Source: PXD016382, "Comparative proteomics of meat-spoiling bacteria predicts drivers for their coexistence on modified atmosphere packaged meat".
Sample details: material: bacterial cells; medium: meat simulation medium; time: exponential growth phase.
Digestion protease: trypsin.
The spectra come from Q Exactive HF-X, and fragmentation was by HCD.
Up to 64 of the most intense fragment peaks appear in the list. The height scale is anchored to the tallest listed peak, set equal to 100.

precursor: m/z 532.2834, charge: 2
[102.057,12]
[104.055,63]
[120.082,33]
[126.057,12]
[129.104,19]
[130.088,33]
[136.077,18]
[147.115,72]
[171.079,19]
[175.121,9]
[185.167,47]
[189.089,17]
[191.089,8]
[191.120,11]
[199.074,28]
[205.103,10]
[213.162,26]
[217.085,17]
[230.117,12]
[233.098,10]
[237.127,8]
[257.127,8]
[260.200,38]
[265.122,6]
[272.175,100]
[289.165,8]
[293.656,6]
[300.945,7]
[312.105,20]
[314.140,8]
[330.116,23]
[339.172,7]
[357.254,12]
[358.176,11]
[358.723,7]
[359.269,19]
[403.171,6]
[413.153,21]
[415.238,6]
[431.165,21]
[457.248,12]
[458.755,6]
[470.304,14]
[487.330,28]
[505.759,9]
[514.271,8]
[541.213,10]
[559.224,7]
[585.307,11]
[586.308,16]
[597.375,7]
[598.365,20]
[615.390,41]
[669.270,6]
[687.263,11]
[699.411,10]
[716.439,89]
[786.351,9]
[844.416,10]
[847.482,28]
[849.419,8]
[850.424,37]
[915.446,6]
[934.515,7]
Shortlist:
1. ESMTQQVIK (prob. 99%)
Elemental formula: C44H78N12O16S
Monoisotopic mass: 1062.5379 Da
Share of listed intensity explained: 63%
Bonds covered: 8 of 8
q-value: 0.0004
Measured neutral mass: 1062.552 Da
Order not fixed by the main ion series: none
Fragment ions:
[102.057,12] a1
[104.055,63] M immonium
[120.082,33] n/a
[126.057,12] n/a
[129.104,19] y1-H2O
[130.088,33] y1-NH3
[136.077,18] n/a
[147.115,72] y1
[171.079,19] n/a
[175.121,9] n/a
[185.167,47] int. VI-CO
[189.089,17] a2
[191.089,8] n/a
[191.120,11] n/a
[199.074,28] b2-H2O
[205.103,10] int. MT-CO
[213.162,26] int. VI
[217.085,17] b2
[230.117,12] int. TQ
[233.098,10] int. MT
[237.127,8] n/a
[257.127,8] int. QQ
[260.200,38] y2
[265.122,6] n/a
[272.175,100] n/a
[289.165,8] n/a
[293.656,6] n/a
[300.945,7] n/a
[312.105,20] n/a
[314.140,8] n/a
[330.116,23] b3-H2O
[339.172,7] n/a
[357.254,12] n/a
[358.176,11] int. TQQ
[358.723,7] y6^2
[359.269,19] y3
[403.171,6] n/a
[413.153,21] n/a
[415.238,6] y7-H2O^2
[431.165,21] b4-H2O
[457.248,12] int. TQQV
[458.755,6] y8-H2O^2
[470.304,14] y4-NH3
[487.330,28] y4
[505.759,9] n/a
[514.271,8] n/a
[541.213,10] n/a
[559.224,7] b5-H2O
[585.307,11] n/a
[586.308,16] n/a
[597.375,7] n/a
[598.365,20] y5-NH3
[615.390,41] y5
[669.270,6] n/a
[687.263,11] n/a
[699.411,10] y6-NH3
[716.439,89] y6
[786.351,9] b7-H2O
[844.416,10] n/a
[847.482,28] y7
[849.419,8] n/a
[850.424,37] n/a
[915.446,6] n/a
[934.515,7] y8